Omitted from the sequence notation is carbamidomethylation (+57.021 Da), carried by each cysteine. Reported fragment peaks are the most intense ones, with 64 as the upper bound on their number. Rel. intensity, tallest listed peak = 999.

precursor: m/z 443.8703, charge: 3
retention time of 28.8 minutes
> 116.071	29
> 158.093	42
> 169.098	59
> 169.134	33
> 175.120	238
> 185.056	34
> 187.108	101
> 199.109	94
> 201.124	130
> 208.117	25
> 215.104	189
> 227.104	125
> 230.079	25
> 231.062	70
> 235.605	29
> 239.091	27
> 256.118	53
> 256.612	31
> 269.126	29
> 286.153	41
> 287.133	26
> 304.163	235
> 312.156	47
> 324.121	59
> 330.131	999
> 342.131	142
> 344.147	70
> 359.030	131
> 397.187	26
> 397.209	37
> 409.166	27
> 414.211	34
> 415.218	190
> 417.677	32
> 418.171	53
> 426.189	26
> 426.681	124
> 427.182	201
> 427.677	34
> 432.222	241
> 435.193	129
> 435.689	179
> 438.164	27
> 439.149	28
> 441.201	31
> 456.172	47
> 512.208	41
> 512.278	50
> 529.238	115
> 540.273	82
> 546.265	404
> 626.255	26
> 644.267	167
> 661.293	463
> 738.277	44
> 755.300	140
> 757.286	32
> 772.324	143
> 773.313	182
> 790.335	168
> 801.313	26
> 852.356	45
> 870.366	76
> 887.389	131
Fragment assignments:
- 330.13: b3
- 661.29: y5
- 546.27: y4
- 432.22: y3
- 175.12: y1
- 304.16: y2
- 215.10: b2
- 773.31: y6-NH3
- 435.69: y7-NH3++
- 790.34: y6
- 644.27: y5-NH3
- 772.32: y6-H2O
- 342.13: int PED
- 887.39: y7
- 435.19: y7-H2O++
- 227.10: int PE
- 529.24: y4-NH3
- 187.11: a2
- 199.11: int PE-CO
- 540.27: b5
- 870.37: y7-NH3
- 344.15: int DDL
- 231.06: int DD
- 324.12: int PED-H2O
- 456.17: int PEDN
- 158.09: y1-NH3
- 286.15: y2-H2O
- 414.21: y3-H2O
- 441.20: int DDLP
- 287.13: y2-NH3
- 230.08: int DN
Proposed peptide: VDDLPEDNQER
Match confidence: 99%
Chemical formula: C53H84N16O24
Monoisotopic mass: 1328.5844 Da
Share of listed intensity explained: 73%
Bond coverage: 9 of 10
Species: Homo sapiens
Measured neutral mass: 1328.589 Da

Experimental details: The origin of the sample is Homo sapiens. Enzyme: trypsin. For these spectra the fragmentation method was HCD.